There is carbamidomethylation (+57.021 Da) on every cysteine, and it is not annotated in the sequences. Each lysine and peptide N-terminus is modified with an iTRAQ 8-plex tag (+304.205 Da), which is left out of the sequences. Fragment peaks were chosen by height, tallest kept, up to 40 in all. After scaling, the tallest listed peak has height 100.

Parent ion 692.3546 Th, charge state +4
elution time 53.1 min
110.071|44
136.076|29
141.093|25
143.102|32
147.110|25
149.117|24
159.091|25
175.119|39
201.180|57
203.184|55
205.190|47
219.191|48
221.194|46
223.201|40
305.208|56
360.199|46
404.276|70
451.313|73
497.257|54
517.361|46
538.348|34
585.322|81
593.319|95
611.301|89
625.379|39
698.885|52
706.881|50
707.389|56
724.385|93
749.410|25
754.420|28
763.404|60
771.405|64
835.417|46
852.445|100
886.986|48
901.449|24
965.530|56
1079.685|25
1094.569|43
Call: KM(ox)EGDLNEMEIQLNHANR
Estimated probability: 75%
Not ruled out: KMEGDLNEM(ox)EIQLNHANR, 25%
These differ only in where the modification sits.
Precursor neutral mass: 2765.389 Da
Assignments under the best match:
- 110.071: imm H
- 175.119: y1
- 360.199: y3
- 497.257: y4
- 593.319: b5(2+)
- 611.301: y5
- 706.881: b7(2+)
- 724.385: y6
- 771.405: b8(2+)
- 835.417: y7-NH3
- 852.445: y7
- 901.449: b10(2+)
- 965.530: y8
- 1094.569: y9

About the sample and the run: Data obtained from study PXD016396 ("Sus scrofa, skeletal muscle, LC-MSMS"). Species sampled: Sus scrofa domesticus. Recorded for this sample: run type: fraction series; strain: Duroc x Landrace x Large White crossbred; material: longissimus dorsi skeletal muscle; multiplexed diets: control (1.31% lysine), lysine deficiency (0.83% lysine), lysine rescue, pooled reference; fraction: 10. The proteins had been digested by trypsin. Acquired on Orbitrap Fusion with HCD.